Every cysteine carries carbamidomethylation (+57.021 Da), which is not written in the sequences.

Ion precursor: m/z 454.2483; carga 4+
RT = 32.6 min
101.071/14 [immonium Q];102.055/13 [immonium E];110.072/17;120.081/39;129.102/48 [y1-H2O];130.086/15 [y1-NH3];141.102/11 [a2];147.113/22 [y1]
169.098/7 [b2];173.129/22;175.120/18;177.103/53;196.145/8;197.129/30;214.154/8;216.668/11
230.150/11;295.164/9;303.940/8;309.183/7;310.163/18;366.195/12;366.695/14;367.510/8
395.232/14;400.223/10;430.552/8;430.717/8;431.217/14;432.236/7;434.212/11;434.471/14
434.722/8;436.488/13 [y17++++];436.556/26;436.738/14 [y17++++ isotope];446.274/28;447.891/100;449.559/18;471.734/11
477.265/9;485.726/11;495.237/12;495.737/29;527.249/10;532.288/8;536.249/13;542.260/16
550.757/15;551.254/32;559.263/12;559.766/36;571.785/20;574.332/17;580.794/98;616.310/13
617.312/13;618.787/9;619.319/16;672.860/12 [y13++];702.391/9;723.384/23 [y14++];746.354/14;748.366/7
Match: APSLTSDSEGKKPAQAVK (prob. 60%)

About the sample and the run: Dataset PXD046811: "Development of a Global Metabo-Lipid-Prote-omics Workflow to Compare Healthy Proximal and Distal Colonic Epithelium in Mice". The origin of the sample is Mus musculus. Experimental condition: genotype: wild type; health: healthy. Proteolytic enzyme: trypsin. Which instrument and fragmentation? Q Exactive HF-X and HCD.